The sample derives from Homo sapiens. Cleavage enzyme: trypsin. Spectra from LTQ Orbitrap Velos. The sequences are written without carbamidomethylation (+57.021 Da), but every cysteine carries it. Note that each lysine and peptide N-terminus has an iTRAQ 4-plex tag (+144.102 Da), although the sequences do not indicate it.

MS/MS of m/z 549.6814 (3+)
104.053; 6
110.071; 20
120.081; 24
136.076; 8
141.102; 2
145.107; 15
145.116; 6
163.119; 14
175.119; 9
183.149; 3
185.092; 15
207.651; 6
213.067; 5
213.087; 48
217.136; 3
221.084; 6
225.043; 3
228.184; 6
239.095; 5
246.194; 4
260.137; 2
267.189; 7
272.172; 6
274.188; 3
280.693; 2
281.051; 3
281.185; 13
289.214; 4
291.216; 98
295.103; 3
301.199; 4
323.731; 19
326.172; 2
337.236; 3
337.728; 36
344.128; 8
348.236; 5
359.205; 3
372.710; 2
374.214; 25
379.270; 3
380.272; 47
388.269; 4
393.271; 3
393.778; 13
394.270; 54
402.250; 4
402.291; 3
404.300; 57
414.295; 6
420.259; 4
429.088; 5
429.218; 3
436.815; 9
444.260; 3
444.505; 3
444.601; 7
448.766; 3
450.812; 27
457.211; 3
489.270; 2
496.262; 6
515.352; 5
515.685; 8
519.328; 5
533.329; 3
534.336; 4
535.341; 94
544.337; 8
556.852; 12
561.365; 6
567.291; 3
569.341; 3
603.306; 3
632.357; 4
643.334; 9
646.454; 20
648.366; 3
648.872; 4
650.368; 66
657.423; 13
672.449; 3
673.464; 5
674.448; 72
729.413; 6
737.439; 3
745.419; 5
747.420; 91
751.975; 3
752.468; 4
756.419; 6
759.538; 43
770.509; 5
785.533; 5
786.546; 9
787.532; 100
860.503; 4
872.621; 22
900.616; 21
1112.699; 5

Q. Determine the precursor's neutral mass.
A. That works out to 1646.022 Da: (m/z − 1.00728) × 3.

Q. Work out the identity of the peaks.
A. 104.05 -> imm. M | 120.08 -> imm. F | 145.11 -> cleaved tag | 185.09 -> internal-PD-CO | 207.65 -> b2(2+) | 213.09 -> internal-PD | 274.19 -> y1-NH3 | 281.19 -> b3(2+) | 291.22 -> y1 | 326.17 -> internal-LPD | 337.73 -> b4(2+) | 344.13 -> internal-PDM | 374.21 -> y5(2+) | 394.27 -> b5(2+) | 404.30 -> y2 | 414.30 -> b2 | 450.81 -> b6(2+) | 457.21 -> internal-LPDM | 535.34 -> y3 | 544.34 -> b3-NH3 | 556.85 -> b8(2+) | 561.37 -> b3 | 632.36 -> y4-H2O | 646.45 -> a4 | 650.37 -> y4 | 657.42 -> b4-NH3 | 674.45 -> b4 | 729.41 -> y5-H2O | 747.42 -> y5 | 759.54 -> a5 | 770.51 -> b5-NH3 | 787.53 -> b5 | 860.50 -> y6 | 872.62 -> a6 | 900.62 -> b6 | 1112.70 -> b8

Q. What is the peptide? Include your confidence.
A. IRFLILPDMLK, 0.99

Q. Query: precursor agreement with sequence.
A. Theoretical m/z = 549.6805, thus error = +1.6 ppm.

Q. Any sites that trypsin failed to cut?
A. 1 skipped, after R2.

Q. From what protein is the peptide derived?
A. Small nuclear ribonucleoprotein Sm D3 (SNRPD3, P62318), residues 68 to 78.